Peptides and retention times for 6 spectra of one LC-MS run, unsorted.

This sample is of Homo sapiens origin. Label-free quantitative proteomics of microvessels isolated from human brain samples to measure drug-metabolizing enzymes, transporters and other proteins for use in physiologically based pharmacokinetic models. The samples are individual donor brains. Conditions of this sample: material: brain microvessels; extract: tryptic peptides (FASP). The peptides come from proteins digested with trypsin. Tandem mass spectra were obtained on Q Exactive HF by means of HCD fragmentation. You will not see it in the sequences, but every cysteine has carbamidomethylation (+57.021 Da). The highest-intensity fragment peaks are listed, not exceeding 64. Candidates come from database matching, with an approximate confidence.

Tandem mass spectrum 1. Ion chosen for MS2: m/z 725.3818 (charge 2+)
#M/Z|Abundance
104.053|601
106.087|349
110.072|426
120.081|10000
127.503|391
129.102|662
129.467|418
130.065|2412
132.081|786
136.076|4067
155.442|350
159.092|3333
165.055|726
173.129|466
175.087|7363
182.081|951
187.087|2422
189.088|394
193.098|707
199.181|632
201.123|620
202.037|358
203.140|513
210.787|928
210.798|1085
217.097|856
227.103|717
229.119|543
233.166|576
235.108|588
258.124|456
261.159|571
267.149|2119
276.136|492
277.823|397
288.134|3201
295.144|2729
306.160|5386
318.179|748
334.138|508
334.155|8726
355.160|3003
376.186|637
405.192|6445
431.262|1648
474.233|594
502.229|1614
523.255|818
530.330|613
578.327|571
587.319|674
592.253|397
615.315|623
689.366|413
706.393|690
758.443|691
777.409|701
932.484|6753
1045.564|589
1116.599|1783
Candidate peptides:
1. FWALPEQFLGNK: 99%
Peaks accounted for:
imm. F	120.081
y1-18	129.102
imm. W	159.092
internal-PE	227.103
internal-WA	258.124
y2	261.159
internal-QF	276.136
a2	306.160
y3	318.179
b2	334.155
internal-PEQ	355.160
b3	405.192
y4	431.262
internal-PEQF	502.229
y5	578.327
internal-PEQFL	615.315
y6-17	689.366
y6	706.393
y8	932.484
y9	1045.564
y10	1116.599
tR = 156.3 min

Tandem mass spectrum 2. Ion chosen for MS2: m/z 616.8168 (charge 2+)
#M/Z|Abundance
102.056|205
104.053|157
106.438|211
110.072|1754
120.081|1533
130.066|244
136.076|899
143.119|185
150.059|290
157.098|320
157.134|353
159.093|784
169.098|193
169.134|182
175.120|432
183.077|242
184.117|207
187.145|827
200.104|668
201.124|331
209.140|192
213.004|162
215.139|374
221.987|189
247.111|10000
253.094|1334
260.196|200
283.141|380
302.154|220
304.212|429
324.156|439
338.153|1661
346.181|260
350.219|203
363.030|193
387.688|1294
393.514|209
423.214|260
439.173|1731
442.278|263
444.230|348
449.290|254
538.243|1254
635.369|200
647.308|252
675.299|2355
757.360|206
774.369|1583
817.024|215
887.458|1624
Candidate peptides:
1. DHWVHVLVPM: 99%
Peaks accounted for:
imm. M	104.053
imm. H	110.072
y1	150.059
imm. W	159.093
y2	247.111
b2	253.094
b5^2	338.153
y3	346.181
internal-HVL	350.219
b6^2	387.688
internal-HWV	423.214
b3	439.173
b7^2	444.230
internal-VHVL	449.290
b4	538.243
a5	647.308
b5	675.299
b6	774.369
b7	887.458
tR = 109.8 min

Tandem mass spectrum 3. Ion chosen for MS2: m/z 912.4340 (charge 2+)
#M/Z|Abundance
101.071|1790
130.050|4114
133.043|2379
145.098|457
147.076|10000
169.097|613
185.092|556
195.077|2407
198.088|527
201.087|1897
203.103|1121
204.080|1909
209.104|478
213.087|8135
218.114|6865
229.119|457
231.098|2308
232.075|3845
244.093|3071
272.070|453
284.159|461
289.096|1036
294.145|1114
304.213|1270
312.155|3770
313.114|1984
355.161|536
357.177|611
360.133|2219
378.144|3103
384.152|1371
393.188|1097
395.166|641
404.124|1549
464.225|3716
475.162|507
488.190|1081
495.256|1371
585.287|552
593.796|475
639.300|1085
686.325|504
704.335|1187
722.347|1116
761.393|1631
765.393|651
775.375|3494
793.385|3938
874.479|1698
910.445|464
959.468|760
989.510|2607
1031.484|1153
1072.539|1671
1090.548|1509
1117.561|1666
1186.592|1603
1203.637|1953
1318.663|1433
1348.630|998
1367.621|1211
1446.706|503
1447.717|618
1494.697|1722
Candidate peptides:
1. ETVPASHAPSLLDQCAQ: 99%
Peaks accounted for:
imm. Q	101.071
y1-17	130.050
imm. C(cam)	133.043
y1	147.076
internal-PA	169.097
internal-PS	185.092
y2-17	201.087
a2	203.103
internal-CA-28	204.080
internal-HA	209.104
b2-18	213.087
y2	218.114
internal-LD	229.119
b2	231.098
internal-CA	232.075
internal-DQ	244.093
internal-QC	289.096
b3-18	312.155
internal-LDQ	357.177
y3-18	360.133
y3	378.144
internal-PASH	393.188
internal-DQC	404.124
internal-PASHA	464.225
internal-DQCA	475.162
y4-18	488.190
b6	585.287
b7-18	704.335
b7	722.347
a8	765.393
b8-18	775.375
b8	793.385
y9	1031.484
b11-18	1072.539
b11	1090.548
b12	1203.637
b13	1318.663
y14	1494.697
tR = 64.3 min

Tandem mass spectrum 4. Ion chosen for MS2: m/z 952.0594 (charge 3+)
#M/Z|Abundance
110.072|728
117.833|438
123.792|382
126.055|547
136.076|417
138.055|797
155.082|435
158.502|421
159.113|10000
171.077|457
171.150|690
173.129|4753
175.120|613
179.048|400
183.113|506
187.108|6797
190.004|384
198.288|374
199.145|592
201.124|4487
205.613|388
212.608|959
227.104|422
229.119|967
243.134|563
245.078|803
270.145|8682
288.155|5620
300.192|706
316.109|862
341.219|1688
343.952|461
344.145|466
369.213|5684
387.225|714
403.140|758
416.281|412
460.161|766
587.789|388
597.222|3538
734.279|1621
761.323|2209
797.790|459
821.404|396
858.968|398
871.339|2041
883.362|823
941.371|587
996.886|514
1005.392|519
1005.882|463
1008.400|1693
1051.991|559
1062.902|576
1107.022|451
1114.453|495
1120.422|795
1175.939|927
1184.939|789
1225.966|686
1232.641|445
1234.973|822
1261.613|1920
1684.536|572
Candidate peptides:
1. SVTVVEDDEDEDGDDLLHHHHGSHC: 99%
Peaks accounted for:
imm. H	110.072
a2	159.113
internal-VV-28	171.150
internal-VT-28	173.129
y1	179.048
internal-VT-18	183.113
b2	187.108
internal-VV	199.145
internal-VT	201.124
internal-VE	229.119
internal-ED	245.078
b3-18	270.145
b3	288.155
internal-VTV	300.192
y2	316.109
internal-VED	344.145
b4-18	369.213
b4	387.225
y3	403.140
y4	460.161
y5	597.222
y6	734.279
y13^2	761.323
y7	871.339
y15^2	883.362
y17^2	1005.392
y8	1008.400
y18^2	1062.902
y19^2	1120.422
y20-18^2	1175.939
y20^2	1184.939
tR = 36.3 min

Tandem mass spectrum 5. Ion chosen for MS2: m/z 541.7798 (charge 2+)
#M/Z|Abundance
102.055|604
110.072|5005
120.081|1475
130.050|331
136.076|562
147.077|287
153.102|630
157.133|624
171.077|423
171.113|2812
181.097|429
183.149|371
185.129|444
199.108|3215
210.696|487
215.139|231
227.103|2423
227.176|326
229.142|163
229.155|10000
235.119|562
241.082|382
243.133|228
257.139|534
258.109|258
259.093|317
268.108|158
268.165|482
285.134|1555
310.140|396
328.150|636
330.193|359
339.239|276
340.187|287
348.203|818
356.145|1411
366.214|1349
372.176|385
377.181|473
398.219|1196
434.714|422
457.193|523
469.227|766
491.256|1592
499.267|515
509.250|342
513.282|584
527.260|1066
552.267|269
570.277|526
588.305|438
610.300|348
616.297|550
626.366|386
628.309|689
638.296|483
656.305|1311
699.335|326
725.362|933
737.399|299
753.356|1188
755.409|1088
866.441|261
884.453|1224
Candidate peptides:
1. TPEELFHPL: 99%
Peaks accounted for:
imm. E	102.055
imm. H	110.072
imm. F	120.081
a2	171.113
b2-18	181.097
b2	199.108
internal-EL-28	215.139
internal-PE	227.103
y2	229.155
internal-HP	235.119
internal-EE-18	241.082
internal-EL	243.133
internal-FH-28	257.139
internal-EE	259.093
internal-FH	285.134
b3-18	310.140
b3	328.150
y3-18	348.203
internal-PEE	356.145
y3	366.214
internal-EEL	372.176
internal-LFH	398.219
b4	457.193
internal-PEEL	469.227
y8^2	491.256
y4	513.282
internal-ELFH	527.260
b5-18	552.267
b5	570.277
internal-PEELF	616.297
y5	626.366
b6-18	699.335
y6-18	737.399
internal-PEELFH	753.356
y6	755.409
y7-18	866.441
y7	884.453
tR = 97.9 min

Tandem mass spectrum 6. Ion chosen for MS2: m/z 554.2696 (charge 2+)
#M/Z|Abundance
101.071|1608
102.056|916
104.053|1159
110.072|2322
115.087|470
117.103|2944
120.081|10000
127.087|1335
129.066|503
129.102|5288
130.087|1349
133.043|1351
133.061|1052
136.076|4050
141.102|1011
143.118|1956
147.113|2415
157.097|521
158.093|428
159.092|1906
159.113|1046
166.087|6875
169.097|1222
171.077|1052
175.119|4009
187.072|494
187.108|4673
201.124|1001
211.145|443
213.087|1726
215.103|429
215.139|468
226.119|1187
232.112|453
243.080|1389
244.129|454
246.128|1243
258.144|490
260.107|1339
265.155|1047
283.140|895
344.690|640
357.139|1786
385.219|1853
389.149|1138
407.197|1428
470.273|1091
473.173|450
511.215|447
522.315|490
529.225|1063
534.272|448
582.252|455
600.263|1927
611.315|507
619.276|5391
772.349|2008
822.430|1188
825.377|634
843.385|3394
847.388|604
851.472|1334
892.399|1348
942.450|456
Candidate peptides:
1. DKPSGDTAAVF: 99%
Peaks accounted for:
imm. F	120.081
y1	166.087
b2-18	226.119
b2	244.129
y2	265.155
internal-PSGD	357.139
internal-PSGDTA	529.225
b6-18	582.252
b6	600.263
b8	772.349
b9-18	825.377
b9	843.385
b10	942.450
tR = 35.0 min